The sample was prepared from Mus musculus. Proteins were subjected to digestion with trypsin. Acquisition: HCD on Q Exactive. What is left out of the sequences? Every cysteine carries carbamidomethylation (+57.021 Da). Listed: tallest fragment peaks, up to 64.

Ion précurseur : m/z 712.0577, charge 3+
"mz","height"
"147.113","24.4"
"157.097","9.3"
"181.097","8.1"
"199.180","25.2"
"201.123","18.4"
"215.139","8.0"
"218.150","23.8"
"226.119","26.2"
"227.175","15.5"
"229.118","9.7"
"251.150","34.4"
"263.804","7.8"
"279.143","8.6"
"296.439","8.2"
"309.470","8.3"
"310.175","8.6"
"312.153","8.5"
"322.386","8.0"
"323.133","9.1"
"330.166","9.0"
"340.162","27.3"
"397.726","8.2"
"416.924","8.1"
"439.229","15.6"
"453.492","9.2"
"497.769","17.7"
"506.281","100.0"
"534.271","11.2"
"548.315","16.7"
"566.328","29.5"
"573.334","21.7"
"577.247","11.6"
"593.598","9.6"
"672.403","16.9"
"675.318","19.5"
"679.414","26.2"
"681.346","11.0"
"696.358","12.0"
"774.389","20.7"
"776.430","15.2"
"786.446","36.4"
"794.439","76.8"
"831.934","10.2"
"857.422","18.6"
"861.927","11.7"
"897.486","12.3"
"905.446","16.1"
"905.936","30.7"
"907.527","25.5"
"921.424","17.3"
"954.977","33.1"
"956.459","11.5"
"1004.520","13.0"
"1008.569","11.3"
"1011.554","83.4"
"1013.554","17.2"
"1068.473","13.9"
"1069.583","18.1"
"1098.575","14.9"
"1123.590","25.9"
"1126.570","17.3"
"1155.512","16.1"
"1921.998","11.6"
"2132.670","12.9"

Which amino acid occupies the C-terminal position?
Lysine, i.e. K.

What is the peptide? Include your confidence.
* LHTTLLDITDPQNVQQVAK, 0.99

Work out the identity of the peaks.
y9++ = 506.281; y9+ = 1011.554; b7+ = 794.439; y7+ = 786.446; b2+ = 251.150; b5+ = 566.328; internal-HTT = 340.162; b6+ = 679.414; internal-PQ = 226.119; b10+ = 1123.590; b8+ = 907.527; internal-LL-CO = 199.180; y1+ = 147.113; y2+ = 218.150; y5+ = 573.334; y2-NH3+ = 201.123; y9-NH3++ = 497.769; y6+ = 672.403; b5-H2O+ = 548.315; internal-PQNV = 439.229; internal-LL = 227.175; b7-H2O+ = 776.430; y8-NH3+ = 897.486; b9+ = 1008.569; internal-LD = 229.118; internal-DIT = 330.166; internal-DIT-H2O = 312.153; b7++ = 397.726; internal-TL = 215.139